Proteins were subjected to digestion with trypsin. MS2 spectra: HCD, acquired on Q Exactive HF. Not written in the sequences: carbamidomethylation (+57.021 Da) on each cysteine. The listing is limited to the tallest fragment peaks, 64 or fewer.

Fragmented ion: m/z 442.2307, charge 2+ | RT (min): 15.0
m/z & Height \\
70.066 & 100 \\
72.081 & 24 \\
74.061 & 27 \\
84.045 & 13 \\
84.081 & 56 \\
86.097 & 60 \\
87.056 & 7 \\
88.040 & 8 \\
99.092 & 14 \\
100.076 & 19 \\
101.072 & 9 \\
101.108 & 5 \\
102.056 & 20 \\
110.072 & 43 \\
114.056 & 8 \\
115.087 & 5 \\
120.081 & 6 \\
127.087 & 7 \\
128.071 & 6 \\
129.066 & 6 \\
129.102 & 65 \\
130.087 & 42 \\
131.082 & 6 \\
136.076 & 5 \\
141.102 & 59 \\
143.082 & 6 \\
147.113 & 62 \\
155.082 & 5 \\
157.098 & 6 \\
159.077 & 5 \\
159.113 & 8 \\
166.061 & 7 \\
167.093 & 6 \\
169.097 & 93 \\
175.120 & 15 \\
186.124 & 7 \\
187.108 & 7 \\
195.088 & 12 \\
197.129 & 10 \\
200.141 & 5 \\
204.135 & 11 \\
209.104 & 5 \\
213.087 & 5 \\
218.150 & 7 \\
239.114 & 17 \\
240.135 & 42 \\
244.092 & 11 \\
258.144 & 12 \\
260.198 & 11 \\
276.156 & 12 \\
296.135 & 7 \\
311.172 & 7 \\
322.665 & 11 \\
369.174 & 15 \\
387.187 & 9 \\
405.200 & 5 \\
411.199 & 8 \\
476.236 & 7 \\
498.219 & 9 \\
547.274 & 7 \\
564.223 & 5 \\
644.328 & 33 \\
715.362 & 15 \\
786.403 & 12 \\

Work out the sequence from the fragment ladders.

The 2+ precursor at m/z 442.2307 corresponds to a neutral mass of 882.447 Da.

y ions in order from the C-terminus, measured from water plus a proton (19.018):
y1 147.113: +128.095 = K
y2 276.156: +129.043 = E
y3 405.200: +129.044 = E
y4 476.236: +71.036 = A
y5 547.274: +71.038 = A
y6 644.328: +97.054 = P
y7 715.362: +71.034 = A
y8 786.403: +71.041 = A
What remains between the final y ion and the whole peptide (MH+)? 97.05 = P

Beginning at a proton (1.007), read the b ions from the N-terminus:
b2 169.097: +168.090 = a gap that fits A + P (order open)
b3 240.135: +71.038 = A

Result: PAAPAAEEK, 882.445 Da (calculated).

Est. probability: 0.99
What each peak is:
70.07,immonium P
169.10,b2
129.10,y1-18
147.11,y1
141.10,a2
84.08,immonium K-17
130.09,y1-17
240.14,b3
644.33,y6
102.06,immonium E
369.17,int. PAAE
715.36,y7
84.05,immonium E-18
786.40,y8
258.14,y2-18
276.16,y2
322.67,y6^2
387.19,y3-18
498.22,int. PAAEE
476.24,y4
547.27,y5
311.17,int. AAPA
143.08,int. AA
115.09,int. AA-28
405.20,y3
101.11,immonium K